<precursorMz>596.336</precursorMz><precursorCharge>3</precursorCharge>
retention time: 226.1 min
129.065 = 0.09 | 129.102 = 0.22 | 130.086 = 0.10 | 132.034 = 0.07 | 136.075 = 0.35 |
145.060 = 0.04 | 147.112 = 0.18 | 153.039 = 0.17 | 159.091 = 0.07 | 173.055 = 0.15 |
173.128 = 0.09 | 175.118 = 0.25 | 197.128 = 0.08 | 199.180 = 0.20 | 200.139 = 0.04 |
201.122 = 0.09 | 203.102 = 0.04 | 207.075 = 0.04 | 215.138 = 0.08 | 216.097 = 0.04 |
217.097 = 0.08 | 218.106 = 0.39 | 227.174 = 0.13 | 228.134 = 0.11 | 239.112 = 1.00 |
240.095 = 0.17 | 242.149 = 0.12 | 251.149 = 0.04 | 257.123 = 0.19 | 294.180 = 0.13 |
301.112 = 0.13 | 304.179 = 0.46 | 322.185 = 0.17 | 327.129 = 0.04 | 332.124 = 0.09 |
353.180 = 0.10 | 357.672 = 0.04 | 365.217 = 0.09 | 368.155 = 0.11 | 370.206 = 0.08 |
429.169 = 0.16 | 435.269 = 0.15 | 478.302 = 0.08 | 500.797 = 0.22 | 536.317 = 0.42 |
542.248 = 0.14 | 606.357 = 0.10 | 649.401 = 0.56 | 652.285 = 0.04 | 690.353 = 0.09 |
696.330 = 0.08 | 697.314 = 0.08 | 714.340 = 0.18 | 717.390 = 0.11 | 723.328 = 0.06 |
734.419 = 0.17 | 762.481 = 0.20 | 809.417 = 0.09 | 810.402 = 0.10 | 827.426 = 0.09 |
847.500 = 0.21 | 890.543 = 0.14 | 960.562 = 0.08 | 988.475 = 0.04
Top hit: QSQLQELILQQIAFK
Confidence: low
Also possible: QSELQQLILQQIAFK (low)
Annotation for the leading candidate:
- y1, 147.112
- y2, 294.180
- y3, 365.217
- y4, 478.302
- y5, 606.357
- y6, 734.419
- y7, 847.500
- b2, 216.097
- b6, 714.340
- b7, 827.426
- y1-H2O, 129.102
- y1-NH3, 130.086
- y6-NH3, 717.390
- b3-NH3, 327.129
- b6-H2O, 696.330
- b6-NH3, 697.314
- b7-H2O, 809.417
- b7-NH3, 810.402

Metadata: The sample is from Homo sapiens. Conditions of this sample: material: glioblastoma cell line cells. These are HCD spectra.